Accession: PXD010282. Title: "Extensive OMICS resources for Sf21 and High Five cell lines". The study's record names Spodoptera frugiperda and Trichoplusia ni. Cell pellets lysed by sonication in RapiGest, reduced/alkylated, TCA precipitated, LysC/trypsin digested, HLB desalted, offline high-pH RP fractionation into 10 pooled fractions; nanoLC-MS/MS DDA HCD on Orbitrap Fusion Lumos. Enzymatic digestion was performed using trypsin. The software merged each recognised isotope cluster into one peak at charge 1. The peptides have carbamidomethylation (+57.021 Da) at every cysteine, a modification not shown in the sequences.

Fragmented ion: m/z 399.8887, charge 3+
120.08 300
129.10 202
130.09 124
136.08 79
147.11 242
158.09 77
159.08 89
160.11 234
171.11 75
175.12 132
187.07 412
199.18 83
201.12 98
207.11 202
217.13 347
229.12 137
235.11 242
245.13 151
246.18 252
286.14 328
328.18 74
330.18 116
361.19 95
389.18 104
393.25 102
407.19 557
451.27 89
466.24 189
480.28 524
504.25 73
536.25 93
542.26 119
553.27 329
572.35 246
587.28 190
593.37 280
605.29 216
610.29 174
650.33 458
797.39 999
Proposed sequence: KYDPTLSFVK
Confidence: 0.99
Mods: none
Molecular formula: C57H88N12O16
Calculated monoisotopic mass: 1196.6441 Da
Precursor mass error: +0.1 ppm
Share of listed intensity explained: 37%
Backbone bonds with an ion: 7 of 9
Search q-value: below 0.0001
Source protein: Cysteine and histidine-rich domain-containing protein (LOC113497396, A0A7E5VX96)
Organism: Trichoplusia ni
Observed mass: 1196.644 Da
Marked peaks:
120.08 300 imm(F)
129.10 202 y1-H2O
130.09 124 y1-NH3
136.08 79 imm(Y)
147.11 242 y1
158.09 77 ?
159.08 89 ?
160.11 234 ?
171.11 75 ?
175.12 132 ?
187.07 412 ?
199.18 83 ?
201.12 98 ?
207.11 202 ?
217.13 347 ?
229.12 137 ?
235.11 242 ?
245.13 151 ?
246.18 252 y2
286.14 328 ?
328.18 74 ?
330.18 116 ?
361.19 95 ?
389.18 104 b3-H2O
393.25 102 y3
407.19 557 b3
451.27 89 ?
466.24 189 ?
480.28 524 y4
504.25 73 b4
536.25 93 ?
542.26 119 ?
553.27 329 ?
572.35 246 ?
587.28 190 b5-H2O
593.37 280 y5
605.29 216 b5
610.29 174 ?
650.33 458 ?
797.39 999 ?